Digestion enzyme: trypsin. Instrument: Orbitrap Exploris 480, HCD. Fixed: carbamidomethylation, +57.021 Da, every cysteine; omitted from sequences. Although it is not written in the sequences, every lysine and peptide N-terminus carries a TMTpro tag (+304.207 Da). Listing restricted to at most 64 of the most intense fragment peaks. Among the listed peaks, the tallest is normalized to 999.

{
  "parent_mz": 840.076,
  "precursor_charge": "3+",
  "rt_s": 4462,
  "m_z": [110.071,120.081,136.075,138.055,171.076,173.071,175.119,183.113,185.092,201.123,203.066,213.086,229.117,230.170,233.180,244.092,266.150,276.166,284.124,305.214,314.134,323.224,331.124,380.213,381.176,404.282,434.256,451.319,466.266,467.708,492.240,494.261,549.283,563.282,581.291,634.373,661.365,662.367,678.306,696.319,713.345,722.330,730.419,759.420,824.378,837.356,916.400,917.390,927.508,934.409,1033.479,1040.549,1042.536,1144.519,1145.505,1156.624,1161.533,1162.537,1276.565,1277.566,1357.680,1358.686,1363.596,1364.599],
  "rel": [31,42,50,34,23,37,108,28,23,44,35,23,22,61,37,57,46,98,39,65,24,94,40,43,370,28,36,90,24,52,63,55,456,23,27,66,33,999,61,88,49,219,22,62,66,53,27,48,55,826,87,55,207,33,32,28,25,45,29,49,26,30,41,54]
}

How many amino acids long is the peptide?
It contains 20 residues.

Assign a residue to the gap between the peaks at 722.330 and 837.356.
That is a gap of 115.026, so it matches aspartate (D) (residue mass 115.027).

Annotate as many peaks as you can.
y1 = 175.119 | y2 = 276.166 | y4 = 492.240 | y6 = 722.330 | y7 = 837.356 | y8 = 934.409 | y8(2+) = 467.708 | y9 = 1033.479 | y10 = 1161.533 | y11 = 1276.565 | y12 = 1363.596 | b1 = 434.256 | b2 = 549.283 | b3 = 662.367 | b4 = 759.420 | b6 = 927.508 | b7 = 1042.536 | b10 = 1357.680 | y8-18 = 916.400 | y8-17 = 917.390 | y10-17 = 1144.519 | a3 = 634.373 | int(LS-18) = 183.113 | int(PD-28) = 185.092 | int(LS) = 201.123 | int(SD) = 203.066 | int(PD) = 213.086 | int(DI) = 229.117 | int(DQ) = 244.092 | int(PPA) = 266.150 | int(PAD) = 284.124 | int(PDT) = 314.134 | int(SDQ) = 331.124 | int(PPAD) = 381.176 | int(PPADL) = 494.261 | int(PPADLS) = 581.291 | whole tag = 305.214 | b10 M+1 = 1358.686 | y12 M+1 = 1364.599

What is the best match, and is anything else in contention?
EDIPPADLSDQVPDTESETR (0.99)

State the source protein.
Complement C3 (C3, P01024), residues 960 to 979.